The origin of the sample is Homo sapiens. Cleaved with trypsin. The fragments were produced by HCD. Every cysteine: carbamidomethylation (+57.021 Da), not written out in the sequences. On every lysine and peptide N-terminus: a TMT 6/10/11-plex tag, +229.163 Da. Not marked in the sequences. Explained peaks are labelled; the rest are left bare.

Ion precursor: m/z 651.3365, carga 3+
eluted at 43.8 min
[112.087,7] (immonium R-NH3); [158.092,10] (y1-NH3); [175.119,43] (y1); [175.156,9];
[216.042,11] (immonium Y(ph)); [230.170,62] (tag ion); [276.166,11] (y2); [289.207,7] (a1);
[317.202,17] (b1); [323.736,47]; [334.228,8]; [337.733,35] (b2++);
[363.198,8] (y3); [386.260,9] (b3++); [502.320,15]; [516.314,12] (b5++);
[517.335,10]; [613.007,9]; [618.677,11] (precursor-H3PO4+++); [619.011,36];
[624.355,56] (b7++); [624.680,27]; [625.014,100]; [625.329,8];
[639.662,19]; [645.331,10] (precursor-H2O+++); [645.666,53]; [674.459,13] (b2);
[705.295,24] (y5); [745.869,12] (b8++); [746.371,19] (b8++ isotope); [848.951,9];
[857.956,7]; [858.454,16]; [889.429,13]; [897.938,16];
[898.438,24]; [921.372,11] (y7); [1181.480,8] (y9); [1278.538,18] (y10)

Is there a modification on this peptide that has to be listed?
Yes (phosphorylation on Y8).

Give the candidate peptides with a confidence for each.
SKPPYTDY(+79.97)VSTR
Match confidence: 0.99

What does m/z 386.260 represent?
The peak at m/z 386.260 is assigned to b3++, which represents the first 3 residues (SKP), charge 2+.

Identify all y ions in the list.
y1, y2, y3, y5, y7, y9 and y10.